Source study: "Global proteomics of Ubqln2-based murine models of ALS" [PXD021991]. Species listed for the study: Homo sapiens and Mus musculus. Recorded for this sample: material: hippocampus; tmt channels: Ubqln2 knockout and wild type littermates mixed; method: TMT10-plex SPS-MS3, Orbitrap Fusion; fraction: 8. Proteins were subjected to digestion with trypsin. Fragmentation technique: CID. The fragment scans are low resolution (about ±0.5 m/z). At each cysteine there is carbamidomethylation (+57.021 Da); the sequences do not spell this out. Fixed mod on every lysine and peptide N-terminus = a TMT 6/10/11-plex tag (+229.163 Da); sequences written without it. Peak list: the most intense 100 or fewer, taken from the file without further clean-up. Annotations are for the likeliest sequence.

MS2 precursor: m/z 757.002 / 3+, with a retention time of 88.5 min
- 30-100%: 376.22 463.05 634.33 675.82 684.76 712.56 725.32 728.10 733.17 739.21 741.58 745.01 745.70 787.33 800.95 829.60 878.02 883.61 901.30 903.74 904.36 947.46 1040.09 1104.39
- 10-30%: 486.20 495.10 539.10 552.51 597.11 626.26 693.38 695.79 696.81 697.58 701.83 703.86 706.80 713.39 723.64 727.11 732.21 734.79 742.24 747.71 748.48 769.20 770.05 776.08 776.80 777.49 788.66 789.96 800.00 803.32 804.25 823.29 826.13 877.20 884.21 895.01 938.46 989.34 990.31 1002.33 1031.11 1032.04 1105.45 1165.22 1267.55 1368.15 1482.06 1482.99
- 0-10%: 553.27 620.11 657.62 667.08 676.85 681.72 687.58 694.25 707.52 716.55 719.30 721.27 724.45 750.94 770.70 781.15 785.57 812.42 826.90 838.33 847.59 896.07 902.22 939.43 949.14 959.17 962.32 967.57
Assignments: {"787.33": "y8", "684.76": "b9++", "903.74": "b13++", "1040.09": "b16++", "675.82": "b9-H2O++", "741.58": "b10++", "901.30": "y9", "947.46": "b14++", "376.22": "y4", "463.05": "y5", "1104.39": "b7", "803.32": "b5", "989.34": "b6", "895.01": "b13-H2O++", "1031.11": "b16-H2O++", "1267.55": "b8", "1002.33": "y10", "938.46": "b14-H2O++", "804.25": "b5 isotope", "1105.45": "b7 isotope", "838.33": "b12-H2O++", "902.22": "y9 isotope", "750.94": "p-H2O+++", "847.59": "b12++"}
Matches:
1. NDQDTWDYTNPNLSGQGD	99%
Mods: only the fixed ones; Calculated mass: 2267.9770 Da; Share of listed intensity explained: 33%; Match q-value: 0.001; Residues whose order the peaks leave open: N1-T5, P11-N12, G15-Q16, G17-D18